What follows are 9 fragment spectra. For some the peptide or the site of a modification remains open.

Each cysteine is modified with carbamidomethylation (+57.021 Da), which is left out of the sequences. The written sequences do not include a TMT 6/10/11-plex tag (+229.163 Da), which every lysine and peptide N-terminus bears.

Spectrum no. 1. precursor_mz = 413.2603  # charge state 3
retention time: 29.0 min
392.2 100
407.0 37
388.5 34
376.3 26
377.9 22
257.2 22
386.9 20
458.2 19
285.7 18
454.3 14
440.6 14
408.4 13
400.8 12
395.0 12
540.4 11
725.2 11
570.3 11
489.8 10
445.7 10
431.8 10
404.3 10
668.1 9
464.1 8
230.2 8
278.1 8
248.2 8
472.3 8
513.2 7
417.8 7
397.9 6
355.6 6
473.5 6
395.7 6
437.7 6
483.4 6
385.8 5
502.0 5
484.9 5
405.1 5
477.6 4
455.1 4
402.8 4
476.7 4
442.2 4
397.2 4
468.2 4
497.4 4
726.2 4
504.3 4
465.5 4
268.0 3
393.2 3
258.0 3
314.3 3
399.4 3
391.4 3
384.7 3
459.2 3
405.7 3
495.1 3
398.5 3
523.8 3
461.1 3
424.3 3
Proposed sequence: EVPIGHK (confidence 55%)
Precursor neutral mass: 1236.759 Da
Peak annotations:
- y1, 376.3
- y2, 513.2
- y2++, 257.2
- y3, 570.3
- y3++, 285.7
- y6++, 440.6
- b2, 458.2
- b5, 725.2
- b6++, 431.8
- p-H2O+++, 407.0
- b2 M+1, 459.2
- b5 M+1, 726.2

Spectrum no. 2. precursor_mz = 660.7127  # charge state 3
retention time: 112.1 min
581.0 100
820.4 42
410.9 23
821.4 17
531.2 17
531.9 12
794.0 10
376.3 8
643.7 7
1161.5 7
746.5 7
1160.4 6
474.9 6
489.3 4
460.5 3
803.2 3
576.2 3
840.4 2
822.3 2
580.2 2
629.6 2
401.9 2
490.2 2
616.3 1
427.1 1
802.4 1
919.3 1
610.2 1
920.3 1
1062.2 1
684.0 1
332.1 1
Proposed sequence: DCTSALALVPFSIK (confidence 90%)
Intensity explained: 83%; Precursor neutral mass: 1979.116 Da
Peak annotations:
- y1, 376.3
- y2, 489.3
- y3, 576.2
- y5, 820.4
- y5++, 410.9
- y6++, 460.5
- b7++, 474.9
- b8++, 531.2
- b9, 1160.4
- b9++, 581.0
- b12++, 746.5
- b13-H2O++, 794.0
- y2 M+1, 490.2
- y5 M+1, 821.4

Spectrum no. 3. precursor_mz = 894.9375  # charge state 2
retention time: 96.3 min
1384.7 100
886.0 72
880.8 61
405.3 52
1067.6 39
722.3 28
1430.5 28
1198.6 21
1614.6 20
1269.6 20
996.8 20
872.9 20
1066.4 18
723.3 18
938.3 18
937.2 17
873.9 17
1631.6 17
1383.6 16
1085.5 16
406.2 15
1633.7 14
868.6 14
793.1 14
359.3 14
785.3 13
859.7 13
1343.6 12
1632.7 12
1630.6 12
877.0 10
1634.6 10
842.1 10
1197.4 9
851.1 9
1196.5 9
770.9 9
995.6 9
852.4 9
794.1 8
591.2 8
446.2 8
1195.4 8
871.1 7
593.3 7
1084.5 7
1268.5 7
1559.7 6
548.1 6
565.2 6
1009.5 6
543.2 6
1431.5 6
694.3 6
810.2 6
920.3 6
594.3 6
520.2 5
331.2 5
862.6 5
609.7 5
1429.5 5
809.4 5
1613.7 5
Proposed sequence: ESFESQFLADTER picked at isotope +1 (confidence 90%)
Intensity explained: 27%; Precursor neutral mass: 1787.860 Da (M+1 peak)
Peak annotations:
- y3, 405.3
- y4, 520.2
- y5, 591.2
- y7, 851.1
- y9, 1066.4
- y10, 1195.4
- y12, 1429.5
- b1, 359.3
- b2, 446.2
- b3, 593.3
- b4, 722.3
- b5, 809.4
- b6, 937.2
- b7, 1084.5
- b8, 1197.4
- b9, 1268.5
- b10, 1383.6
- b12, 1613.7
- b6-NH3, 920.3
- a1, 331.2
- a3, 565.2
- a4, 694.3
- y3 M+1, 406.2

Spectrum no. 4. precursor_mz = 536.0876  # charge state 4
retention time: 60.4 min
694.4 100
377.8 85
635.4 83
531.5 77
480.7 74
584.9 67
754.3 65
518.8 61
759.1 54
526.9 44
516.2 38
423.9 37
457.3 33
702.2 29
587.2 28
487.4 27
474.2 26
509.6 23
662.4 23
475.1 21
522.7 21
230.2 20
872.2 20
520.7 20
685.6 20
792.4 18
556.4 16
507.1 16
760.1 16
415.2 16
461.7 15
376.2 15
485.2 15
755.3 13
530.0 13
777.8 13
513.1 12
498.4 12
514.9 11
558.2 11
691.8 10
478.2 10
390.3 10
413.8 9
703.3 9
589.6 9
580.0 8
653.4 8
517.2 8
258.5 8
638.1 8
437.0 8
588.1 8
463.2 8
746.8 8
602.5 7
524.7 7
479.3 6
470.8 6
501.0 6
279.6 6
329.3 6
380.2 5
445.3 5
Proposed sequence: no peptide assigned
Precursor neutral mass: 2140.321 Da

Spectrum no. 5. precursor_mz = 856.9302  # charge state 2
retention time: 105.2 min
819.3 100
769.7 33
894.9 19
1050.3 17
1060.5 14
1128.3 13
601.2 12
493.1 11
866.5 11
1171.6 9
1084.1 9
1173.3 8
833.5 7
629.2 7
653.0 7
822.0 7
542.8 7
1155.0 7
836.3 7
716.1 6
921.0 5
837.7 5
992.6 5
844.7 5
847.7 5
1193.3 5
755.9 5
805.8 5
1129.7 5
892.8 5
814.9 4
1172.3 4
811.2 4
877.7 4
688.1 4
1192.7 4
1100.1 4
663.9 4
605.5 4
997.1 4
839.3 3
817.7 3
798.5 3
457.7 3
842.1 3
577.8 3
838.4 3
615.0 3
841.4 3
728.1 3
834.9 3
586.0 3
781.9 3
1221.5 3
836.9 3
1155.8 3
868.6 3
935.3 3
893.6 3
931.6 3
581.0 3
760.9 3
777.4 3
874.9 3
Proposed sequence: no reliable match
Precursor neutral mass: 1711.846 Da

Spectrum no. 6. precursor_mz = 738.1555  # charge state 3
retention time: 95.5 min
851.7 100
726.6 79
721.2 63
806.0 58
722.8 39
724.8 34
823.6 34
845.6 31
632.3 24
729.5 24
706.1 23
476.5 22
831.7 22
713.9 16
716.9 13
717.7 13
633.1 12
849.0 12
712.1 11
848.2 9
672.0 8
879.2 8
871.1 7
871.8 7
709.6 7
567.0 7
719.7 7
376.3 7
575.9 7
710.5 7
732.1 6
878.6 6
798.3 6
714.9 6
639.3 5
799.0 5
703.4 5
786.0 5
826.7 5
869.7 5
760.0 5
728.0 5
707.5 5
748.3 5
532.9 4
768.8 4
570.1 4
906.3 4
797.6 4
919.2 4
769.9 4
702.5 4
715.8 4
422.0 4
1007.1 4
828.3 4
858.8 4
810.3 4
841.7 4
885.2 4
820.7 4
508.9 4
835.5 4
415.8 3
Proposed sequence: none found
Precursor neutral mass: 2211.445 Da

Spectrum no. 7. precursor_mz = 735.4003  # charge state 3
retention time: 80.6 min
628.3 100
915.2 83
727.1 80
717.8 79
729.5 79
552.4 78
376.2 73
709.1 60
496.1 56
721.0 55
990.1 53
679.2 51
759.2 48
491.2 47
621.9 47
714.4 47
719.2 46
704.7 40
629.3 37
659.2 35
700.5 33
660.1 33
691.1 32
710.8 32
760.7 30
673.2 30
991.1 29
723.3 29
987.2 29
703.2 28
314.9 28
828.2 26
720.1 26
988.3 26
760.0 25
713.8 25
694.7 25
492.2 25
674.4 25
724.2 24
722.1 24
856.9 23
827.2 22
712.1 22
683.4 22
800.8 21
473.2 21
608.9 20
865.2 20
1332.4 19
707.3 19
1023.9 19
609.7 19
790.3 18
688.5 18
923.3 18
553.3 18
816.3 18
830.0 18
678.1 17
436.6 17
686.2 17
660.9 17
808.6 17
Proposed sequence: no reliable match
Precursor neutral mass: 2203.179 Da

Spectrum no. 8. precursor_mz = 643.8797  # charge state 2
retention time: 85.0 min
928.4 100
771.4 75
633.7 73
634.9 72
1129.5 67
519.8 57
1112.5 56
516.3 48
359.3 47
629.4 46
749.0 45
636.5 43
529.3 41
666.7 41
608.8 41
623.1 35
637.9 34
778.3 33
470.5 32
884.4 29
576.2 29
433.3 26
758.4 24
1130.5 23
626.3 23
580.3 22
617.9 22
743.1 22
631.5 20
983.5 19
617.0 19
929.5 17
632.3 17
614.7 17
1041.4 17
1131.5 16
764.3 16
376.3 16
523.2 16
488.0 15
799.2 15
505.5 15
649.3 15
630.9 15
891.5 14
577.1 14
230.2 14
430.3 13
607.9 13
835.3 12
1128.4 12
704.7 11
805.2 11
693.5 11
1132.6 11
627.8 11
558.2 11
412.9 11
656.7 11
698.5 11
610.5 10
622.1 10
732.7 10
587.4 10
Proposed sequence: EAVIEIVER (confidence 80%)
Precursor neutral mass: 1285.745 Da
Peak annotations:
- y4, 516.3
- y6, 758.4
- y8, 928.4
- b1, 359.3
- b2, 430.3
- b3, 529.3
- b5, 771.4
- b6, 884.4
- b7, 983.5
- b8, 1112.5
- y8 M+1, 929.5

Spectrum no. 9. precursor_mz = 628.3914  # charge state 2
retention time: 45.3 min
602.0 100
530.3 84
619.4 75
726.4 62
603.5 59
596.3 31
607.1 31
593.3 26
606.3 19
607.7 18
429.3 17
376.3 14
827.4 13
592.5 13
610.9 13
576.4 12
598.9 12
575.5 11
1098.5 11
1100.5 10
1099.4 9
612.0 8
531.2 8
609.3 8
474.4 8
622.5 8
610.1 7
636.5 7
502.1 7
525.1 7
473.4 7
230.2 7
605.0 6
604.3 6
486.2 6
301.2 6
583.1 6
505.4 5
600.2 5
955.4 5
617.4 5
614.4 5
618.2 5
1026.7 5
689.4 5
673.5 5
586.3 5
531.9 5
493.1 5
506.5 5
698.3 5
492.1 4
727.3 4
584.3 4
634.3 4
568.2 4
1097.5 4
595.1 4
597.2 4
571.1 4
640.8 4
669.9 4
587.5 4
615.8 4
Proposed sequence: AQTPVPGK (confidence 50%)
Precursor neutral mass: 1254.768 Da
Peak annotations:
- y1, 376.3
- y5, 726.4
- y6, 827.4
- b1, 301.2
- b2, 429.3
- b4-H2O, 609.3
- y3 or b3, 530.3
- p-H2O++, 619.4
- y5 M+1, 727.3

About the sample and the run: Sample species: Mus musculus. The sample was digested using trypsin. The spectra were recorded with CID fragmentation. Low-resolution MS/MS; allow 0.5 m/z on fragment masses.